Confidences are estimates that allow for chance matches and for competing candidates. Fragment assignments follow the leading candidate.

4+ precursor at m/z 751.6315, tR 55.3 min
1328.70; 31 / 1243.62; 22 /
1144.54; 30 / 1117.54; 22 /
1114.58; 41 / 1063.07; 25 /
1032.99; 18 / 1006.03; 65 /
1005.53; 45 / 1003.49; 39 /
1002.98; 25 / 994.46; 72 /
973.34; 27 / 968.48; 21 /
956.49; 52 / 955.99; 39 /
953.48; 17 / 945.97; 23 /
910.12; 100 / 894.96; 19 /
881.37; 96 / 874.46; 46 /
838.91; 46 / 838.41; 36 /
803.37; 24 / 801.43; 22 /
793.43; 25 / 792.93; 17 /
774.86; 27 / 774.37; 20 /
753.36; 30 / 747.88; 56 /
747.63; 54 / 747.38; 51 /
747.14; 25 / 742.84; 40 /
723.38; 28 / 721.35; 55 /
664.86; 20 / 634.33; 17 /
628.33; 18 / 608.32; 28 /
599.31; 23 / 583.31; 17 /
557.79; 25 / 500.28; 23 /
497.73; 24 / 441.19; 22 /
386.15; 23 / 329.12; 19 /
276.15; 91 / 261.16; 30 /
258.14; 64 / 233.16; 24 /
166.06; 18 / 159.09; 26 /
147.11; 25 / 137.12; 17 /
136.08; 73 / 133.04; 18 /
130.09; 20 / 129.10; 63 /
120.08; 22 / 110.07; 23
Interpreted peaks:
147.11: y1 +K
276.15: y2 +E
721.35: y6
881.37: y7 +C[Carbamidomethyl]
441.19: y7++
994.46: y8 +L
497.73: y8++
774.37: y12++
838.41: y13++ +K
894.96: y14++ +I
1002.98: y16++ +DT
500.28: b8++
1114.58: b9 +D
557.79: b9++
608.32: b10++ +T
1328.70: b11 +I
664.86: b11++
792.93: b13++ +KQ
874.46: b14++ +Y
583.31: b14+++
955.99: b15++ +Y
1005.53: b16++ +V
910.12: b22+++
129.10: y1-H2O
130.09: y1-NH3
258.14: y2-H2O
599.31: b10-H2O++
747.14: parent-H2O++++
747.38: parent-NH3++++
133.04: imm(C(cam))
136.08: imm(Y)
747.63: parent-NH3++++ isotope
747.88: parent-NH3++++ 2nd isotope
774.86: y12++ isotope
793.43: b13++ isotope
838.91: y13++ isotope
956.49: b15++ isotope
1003.49: y16++ isotope
1006.03: b16++ isotope
Candidates, best first:
* LKREEETLDTIKQYYVLC[Carbamidomethyl]SSRDEK | 99%
Modified residues: carbamidomethylation on C18
Formula: C129H211N35O45S
Calculated monoisotopic mass: 3002.5019 Da
Mass error: -1.7 ppm
Bonds covered: 13 of 23

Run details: The sample was obtained from Homo sapiens. The sample: extract: whole proteome; method: triplex SILAC (light/medium/heavy), basic reversed-phase fractionation, Q Exactive; silac mix: light lenalidomide 1 uM, medium lenalidomide 10 uM, heavy DMSO; fraction: 10. Enzyme used for proteolysis: trypsin. Note that fragmentation was by HCD.